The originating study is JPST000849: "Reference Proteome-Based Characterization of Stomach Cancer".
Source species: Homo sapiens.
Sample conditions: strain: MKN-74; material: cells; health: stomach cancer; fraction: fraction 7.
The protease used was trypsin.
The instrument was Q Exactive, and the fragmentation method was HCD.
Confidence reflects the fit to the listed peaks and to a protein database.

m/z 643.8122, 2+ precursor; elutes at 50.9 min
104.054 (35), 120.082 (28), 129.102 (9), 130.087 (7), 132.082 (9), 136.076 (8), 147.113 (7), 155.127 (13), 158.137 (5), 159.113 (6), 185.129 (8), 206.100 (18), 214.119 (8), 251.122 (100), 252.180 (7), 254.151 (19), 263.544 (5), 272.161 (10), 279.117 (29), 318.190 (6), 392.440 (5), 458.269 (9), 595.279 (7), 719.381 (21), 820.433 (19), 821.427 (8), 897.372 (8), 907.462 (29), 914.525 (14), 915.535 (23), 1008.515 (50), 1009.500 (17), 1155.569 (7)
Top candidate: MFTSTGSSGLYK[+8.0142] (0.99)
Modified residues: a heavy SILAC label on K12
Elemental formula: C50[13C]6H87N11[15N]2O19S
Calculated monoisotopic mass: 1285.6104 Da
Mass error: -0.4 ppm
Matched intensity: 62%
Protein: Ubiquitin-associated domain-containing protein 2 (UBAC2, Q8NBM4)
Position in protein: 1-12
Organism: Homo sapiens
Observed mass: 1285.610 Da
Order not fixed by the main ion series: G6-L10
Annotation: 251.122 [a2+] | 1008.515 [y10+] | 104.054 [immonium M] | 279.117 [b2+] | 907.462 [y9+] | 120.082 [immonium F] | 719.381 [y7+] | 820.433 [y8+] | 155.127 [y1+] | 136.076 [immonium Y] | 1155.569 [y11+] | 318.190 [y2+]